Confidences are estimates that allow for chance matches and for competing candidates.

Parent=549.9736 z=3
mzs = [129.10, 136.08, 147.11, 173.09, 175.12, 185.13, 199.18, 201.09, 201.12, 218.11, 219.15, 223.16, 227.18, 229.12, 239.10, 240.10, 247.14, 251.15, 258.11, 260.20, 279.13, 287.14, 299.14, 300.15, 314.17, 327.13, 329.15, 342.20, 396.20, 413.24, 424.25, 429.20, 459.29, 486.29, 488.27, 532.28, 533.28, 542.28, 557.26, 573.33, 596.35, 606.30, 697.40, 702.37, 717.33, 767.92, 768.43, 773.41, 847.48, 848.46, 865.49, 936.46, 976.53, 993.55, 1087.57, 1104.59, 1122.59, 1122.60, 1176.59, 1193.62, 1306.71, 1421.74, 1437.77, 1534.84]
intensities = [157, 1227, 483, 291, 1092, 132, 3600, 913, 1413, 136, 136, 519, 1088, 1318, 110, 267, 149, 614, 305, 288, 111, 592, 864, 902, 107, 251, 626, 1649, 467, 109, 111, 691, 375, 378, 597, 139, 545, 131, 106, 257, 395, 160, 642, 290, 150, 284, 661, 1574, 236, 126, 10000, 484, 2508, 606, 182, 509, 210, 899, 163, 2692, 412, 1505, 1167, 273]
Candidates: {"LLDIAEQPATHAQIK": 0.99}
Backbone bonds with an ion: 12 of 14
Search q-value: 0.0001
From protein: Negative elongation factor A (LOC113507218, A0A7E5WYD8)
Measured neutral mass: 1646.899 Da
Residues whose order the peaks leave open: P8-A9, A12-Q13
Peak identities: 129.10 = y1-H2O; 147.11 = y1; 173.09 = int AT; 185.13 = int IA; 199.18 = a2; 201.09 = int AE; 201.12 = int LD-CO; 227.18 = b2; 229.12 = int LD; 240.10 = int EQ-H2O; 258.11 = int EQ; 260.20 = y2; 300.15 = int DIA; 314.17 = int IAE; 329.15 = int AEQ; 342.20 = b3; 413.24 = int LDIA; 424.25 = y8-H2O²⁺; 429.20 = int DIAE; 459.29 = y4; 488.27 = y9-H2O²⁺; 596.35 = y5; 606.30 = int PATHAQ; 697.40 = y6; 702.37 = y13-H2O²⁺; 767.92 = y14²⁺; 847.48 = y8-H2O; 848.46 = y8-NH3; 865.49 = y8; 976.53 = y9-NH3; 993.55 = y9; 1104.59 = y10-H2O; 1122.59 = y10; 1176.59 = y11-NH3; 1193.62 = y11; 1306.71 = y12; 1421.74 = y13

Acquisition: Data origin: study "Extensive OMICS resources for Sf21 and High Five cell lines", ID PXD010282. The study's record names Spodoptera frugiperda and Trichoplusia ni. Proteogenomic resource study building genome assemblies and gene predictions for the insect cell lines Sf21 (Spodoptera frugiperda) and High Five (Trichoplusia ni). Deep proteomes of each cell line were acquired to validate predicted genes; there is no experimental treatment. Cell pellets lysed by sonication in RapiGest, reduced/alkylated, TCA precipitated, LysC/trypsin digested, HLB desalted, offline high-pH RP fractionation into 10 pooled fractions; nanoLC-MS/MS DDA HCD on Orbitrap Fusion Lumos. Conditions of this sample: strain: High Five; material: cells; extract: tryptic peptides, high pH reversed-phase prefractionated; method: MaxQuant Andromeda peak list, HCD FTMS. Digested with trypsin. Fragment m/z values are singly charged equivalents where a charge could be assigned, and as recorded otherwise.